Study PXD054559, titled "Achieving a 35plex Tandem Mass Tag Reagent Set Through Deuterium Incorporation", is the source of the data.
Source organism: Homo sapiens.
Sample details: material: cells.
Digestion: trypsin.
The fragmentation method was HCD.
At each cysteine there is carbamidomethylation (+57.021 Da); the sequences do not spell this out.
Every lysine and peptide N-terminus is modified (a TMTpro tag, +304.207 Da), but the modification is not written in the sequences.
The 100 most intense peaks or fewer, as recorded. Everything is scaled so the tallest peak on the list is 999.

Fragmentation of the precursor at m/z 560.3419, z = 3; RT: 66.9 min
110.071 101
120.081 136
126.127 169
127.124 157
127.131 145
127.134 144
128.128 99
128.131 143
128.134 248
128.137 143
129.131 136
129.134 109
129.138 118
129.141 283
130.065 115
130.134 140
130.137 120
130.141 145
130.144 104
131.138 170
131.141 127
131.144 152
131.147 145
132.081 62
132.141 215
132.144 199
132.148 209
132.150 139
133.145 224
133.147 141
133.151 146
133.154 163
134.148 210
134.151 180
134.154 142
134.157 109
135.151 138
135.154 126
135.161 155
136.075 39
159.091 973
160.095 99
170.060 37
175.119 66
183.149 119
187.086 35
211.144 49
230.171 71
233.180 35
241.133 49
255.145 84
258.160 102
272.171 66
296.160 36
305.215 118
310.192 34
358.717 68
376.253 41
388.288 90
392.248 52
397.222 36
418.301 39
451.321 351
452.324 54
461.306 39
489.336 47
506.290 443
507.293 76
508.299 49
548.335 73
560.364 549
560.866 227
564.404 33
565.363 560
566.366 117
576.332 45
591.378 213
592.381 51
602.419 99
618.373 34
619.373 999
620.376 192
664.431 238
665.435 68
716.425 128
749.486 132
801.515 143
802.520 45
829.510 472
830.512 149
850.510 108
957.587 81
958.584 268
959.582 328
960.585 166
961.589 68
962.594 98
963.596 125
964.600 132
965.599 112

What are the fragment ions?
tag reporter (126.127); tag reporter (127.124); tag reporter (127.131); tag reporter (127.134); tag reporter (128.128); tag reporter (128.131); tag reporter (128.134); tag reporter (128.137); tag reporter (129.131); tag reporter (129.134); tag reporter (129.138); tag reporter (129.141); tag reporter (130.134); tag reporter (130.137); tag reporter (130.141); tag reporter (130.144); tag reporter (131.138); tag reporter (131.141); tag reporter (131.144); tag reporter (131.147); tag reporter (132.141); tag reporter (132.144); tag reporter (132.148); tag reporter (132.150); tag reporter (133.145); tag reporter (133.147); tag reporter (133.151); tag reporter (133.154); tag reporter (134.148); tag reporter (134.151); tag reporter (134.154); tag reporter (134.157); tag reporter (135.151); tag reporter (135.154); tag reporter (135.161); imm. W (159.091); imm. W isotope (160.095); int LP-CO (183.149); int LP (211.144); intact tag (305.215); b1 (392.248); int PIW (397.222); y1 (451.321); y1 isotope (452.324); b2 (506.290); b2 isotope (507.293); b2 2nd isotope (508.299); y2-NH3 (548.335); y2 (565.363); y2 isotope (566.366); a3 (591.378); a3 isotope (592.381); b3 (619.373); b3 isotope (620.376); y3 (664.431); y3 isotope (665.435); b4 (716.425); a5 (801.515); a5 isotope (802.520); b5 (829.510); b5 isotope (830.512); y4 (850.510); y5 (963.596); y5 isotope (964.600); y5 2nd isotope (965.599)

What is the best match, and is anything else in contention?
SNLPIWVNK - very strong, 99%

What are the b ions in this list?
b1, b2, b3, b4 and b5.

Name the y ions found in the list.
y1, y2, y3, y4 and y5.

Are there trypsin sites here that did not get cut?
No.